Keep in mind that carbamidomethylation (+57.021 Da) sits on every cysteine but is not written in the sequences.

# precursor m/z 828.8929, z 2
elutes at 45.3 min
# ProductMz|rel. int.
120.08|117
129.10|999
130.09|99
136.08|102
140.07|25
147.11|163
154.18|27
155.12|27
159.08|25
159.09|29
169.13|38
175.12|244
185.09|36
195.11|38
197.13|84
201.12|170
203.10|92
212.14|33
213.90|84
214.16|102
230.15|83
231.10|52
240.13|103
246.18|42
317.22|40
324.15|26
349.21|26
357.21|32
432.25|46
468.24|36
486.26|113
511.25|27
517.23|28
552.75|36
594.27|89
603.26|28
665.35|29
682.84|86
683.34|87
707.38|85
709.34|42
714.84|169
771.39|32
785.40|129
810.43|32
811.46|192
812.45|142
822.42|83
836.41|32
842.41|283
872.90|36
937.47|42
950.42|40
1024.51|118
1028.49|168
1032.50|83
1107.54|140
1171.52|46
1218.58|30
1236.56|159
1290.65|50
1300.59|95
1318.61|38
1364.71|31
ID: DIKEM(+15.99)STEFQDAVK - very strong
Modified residues: oxidation on M5
Calculated monoisotopic mass: 1655.7713 Da
Intensity explained: 48%
Backbone bonds with an ion: 12 of 13
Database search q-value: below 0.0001
Precursor neutral mass: 1655.771 Da
Residues whose order the peaks leave open: F9-Q10
Fragment assignments:
147.11 → y1
246.18 → y2
317.22 → y3
432.25 → y4
707.38 → y6
836.41 → y7
937.47 → y8
1024.51 → y9
1171.52 → y10
1300.59 → y11
714.84 → y12++
771.39 → y13++
357.21 → b3
486.26 → b4
950.42 → b8
129.10 → y1-H2O
130.09 → y1-NH3
1107.54 → y10-CH4SO
682.84 → y12-CH4SO++
468.24 → b4-H2O
201.12 → a2
120.08 → imm(F)
683.34 → y12-CH4SO++ M+1

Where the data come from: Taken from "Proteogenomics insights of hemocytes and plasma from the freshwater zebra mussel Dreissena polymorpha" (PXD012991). Sampled organism(s): Dreissena polymorpha. Digestion: trypsin. Instrument used: Q Exactive.